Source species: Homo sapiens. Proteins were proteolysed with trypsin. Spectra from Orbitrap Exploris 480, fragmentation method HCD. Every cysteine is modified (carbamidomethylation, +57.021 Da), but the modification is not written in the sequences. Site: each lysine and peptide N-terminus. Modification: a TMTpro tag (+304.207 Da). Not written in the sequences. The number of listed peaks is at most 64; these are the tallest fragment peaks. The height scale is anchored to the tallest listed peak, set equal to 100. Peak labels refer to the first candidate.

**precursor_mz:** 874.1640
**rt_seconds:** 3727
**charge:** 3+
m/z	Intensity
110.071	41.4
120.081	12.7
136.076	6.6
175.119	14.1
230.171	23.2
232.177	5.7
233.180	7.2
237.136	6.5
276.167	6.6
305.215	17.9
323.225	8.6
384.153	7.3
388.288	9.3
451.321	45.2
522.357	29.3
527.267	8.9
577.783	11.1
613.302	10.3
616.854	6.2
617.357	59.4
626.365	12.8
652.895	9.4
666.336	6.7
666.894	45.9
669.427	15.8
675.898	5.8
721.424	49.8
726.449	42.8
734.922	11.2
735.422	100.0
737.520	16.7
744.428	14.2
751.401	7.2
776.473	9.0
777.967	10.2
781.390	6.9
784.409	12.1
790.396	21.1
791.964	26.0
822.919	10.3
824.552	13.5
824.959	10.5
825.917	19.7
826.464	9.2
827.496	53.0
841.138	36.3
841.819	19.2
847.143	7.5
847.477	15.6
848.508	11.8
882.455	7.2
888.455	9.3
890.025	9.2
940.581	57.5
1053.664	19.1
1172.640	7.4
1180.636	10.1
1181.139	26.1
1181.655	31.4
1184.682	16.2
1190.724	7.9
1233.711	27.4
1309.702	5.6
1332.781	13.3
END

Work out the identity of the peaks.
Imm-H = 110.071, Imm-F = 120.081, int VH = 237.136, tag ion = 305.215, y1+ = 451.321, y2+ = 522.357, b7-H3PO4++ = 617.357, b8-H3PO4++ = 666.894, y3+ = 669.427, y4+ = 726.449, b9-H3PO4++ = 735.422, b1+ = 737.520, b9++ = 784.409, b10-H3PO4++ = 791.964, b2+ = 824.552, y5+ = 827.496, b11-H3PO4++ = 848.508, y6+ = 940.581, y7+ = 1053.664, y8+ = 1190.724, b7-H3PO4+ = 1233.711, b8-H3PO4+ = 1332.781

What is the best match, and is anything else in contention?
KSPS[Phospho]AGDVHILTGFAK [good]